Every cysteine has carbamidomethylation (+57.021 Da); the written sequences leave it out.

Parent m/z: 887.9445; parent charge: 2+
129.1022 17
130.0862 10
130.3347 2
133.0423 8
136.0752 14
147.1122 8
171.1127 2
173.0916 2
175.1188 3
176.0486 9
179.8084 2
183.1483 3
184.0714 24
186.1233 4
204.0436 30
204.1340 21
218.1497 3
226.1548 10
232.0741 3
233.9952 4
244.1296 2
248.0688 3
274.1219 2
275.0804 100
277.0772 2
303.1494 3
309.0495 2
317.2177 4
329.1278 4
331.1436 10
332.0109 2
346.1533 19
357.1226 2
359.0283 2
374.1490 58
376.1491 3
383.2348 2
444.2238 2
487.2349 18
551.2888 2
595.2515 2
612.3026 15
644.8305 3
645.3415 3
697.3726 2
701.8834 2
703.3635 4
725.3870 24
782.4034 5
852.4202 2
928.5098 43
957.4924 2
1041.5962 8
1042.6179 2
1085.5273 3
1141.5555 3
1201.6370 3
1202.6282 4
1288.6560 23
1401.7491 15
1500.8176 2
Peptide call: (carb)-CAVLSCLPKEEQIGK - very strong
Molecular formula: C74H127N21O25S2; Monoisotopic mass: 1773.8753 Da; Cleavages seen: 11 of 14; Organism: Homo sapiens
Fragment matches:
129.1022 → y1-H2O
130.0862 → y1-NH3
133.0423 → immonium C(cam)
147.1122 → y1
171.1127 → AV internal
176.0486 → a1
186.1233 → y2-H2O
204.0436 → b1
204.1340 → y2
226.1548 → PK internal
248.0688 → SC internal
274.1219 → CL internal
275.0804 → b2
317.2177 → y3
346.1533 → a3
374.1490 → b3
487.2349 → b4
612.3026 → PKEEQ internal
644.8305 → y11^2
703.3635 → y6
725.3870 → PKEEQI internal
928.5098 → y8
1041.5962 → y9
1201.6370 → y10
1288.6560 → y11
1401.7491 → y12
1500.8176 → y13

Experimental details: Sample: Homo sapiens. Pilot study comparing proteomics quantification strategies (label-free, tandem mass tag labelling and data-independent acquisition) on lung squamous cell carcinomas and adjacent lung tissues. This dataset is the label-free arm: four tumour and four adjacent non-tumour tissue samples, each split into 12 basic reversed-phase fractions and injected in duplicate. Recorded for this sample: material: lung tissue; clinical group: lung squamous cell carcinoma tumor; method: label-free LC-MS/MS, Q Exactive, basic reversed-phase fractionation; fraction: bRPLC fraction 02. The proteins underwent trypsin digestion. Fragmentation was carried out by HCD.